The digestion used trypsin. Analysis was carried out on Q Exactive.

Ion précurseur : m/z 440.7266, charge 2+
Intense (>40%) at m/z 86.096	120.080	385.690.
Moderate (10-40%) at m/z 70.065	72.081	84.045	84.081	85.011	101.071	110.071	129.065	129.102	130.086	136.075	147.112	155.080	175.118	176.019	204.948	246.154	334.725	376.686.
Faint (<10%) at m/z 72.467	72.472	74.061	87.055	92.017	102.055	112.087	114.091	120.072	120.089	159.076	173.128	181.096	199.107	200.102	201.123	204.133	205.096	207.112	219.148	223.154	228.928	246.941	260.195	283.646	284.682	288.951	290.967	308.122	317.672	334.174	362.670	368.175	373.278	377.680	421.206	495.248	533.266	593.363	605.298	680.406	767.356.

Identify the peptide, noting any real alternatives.
LSFATDAR 0.98

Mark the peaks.
y1+ at 175.118 | y2+ at 246.154 | y5+ at 533.266 | y7+ at 767.356 | b2+ at 201.123 | a2+ at 173.128 | imm T at 74.061 | imm L/I at 86.096 | imm R-NH3 at 112.087 | imm F at 120.080

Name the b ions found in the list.
b2.

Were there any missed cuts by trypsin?
None were missed.

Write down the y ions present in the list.
y1, y2, y5 and y7.